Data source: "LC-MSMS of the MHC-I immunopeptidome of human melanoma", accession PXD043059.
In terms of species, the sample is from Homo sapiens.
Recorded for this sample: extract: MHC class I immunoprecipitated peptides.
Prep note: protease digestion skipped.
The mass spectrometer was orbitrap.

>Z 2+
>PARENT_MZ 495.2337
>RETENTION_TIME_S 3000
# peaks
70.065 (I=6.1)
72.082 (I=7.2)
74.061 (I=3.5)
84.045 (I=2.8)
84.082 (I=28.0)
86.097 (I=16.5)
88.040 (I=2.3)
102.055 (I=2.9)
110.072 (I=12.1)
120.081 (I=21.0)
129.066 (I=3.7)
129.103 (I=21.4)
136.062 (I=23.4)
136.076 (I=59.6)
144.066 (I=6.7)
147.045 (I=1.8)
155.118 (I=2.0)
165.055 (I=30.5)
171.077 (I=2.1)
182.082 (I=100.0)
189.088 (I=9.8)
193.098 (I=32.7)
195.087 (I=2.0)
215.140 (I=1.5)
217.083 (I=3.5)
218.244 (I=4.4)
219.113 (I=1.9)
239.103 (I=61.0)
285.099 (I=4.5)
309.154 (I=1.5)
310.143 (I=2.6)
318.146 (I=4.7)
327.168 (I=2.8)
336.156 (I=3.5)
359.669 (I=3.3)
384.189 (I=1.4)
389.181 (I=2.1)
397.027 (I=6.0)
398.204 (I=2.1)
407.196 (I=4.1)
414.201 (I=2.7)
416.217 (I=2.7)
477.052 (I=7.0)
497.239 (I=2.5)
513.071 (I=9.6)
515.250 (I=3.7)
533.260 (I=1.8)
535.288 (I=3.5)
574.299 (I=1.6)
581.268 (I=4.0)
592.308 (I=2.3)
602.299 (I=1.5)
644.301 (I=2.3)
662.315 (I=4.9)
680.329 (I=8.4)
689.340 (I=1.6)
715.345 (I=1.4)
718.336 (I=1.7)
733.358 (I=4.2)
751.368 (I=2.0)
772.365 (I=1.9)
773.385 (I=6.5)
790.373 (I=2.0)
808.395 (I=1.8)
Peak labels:
y1	182.082
y2	239.103
y3	310.143
b2	189.088
b6	680.329
b7	751.368
b8	808.395
b2-H2O	171.077
b6-H2O	662.315
b7-H2O	733.358
b8-H2O	790.373
a1	74.061
int(AG)	129.066
imm(Q-NH3)	84.045
imm(L/I)	86.097
imm(Y)	136.076
Potential peptides:
1) TSYQLSAGY	95%
Modified residues: none; Elemental formula: C44H64N10O16; Monoisotopic mass: 988.4502 Da; Error: +2.7 ppm; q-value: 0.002; Protein match: Epithelial sodium channel subunit alpha (SCNN1A, P37088); Protein positions: 482-490; Organism: Homo sapiens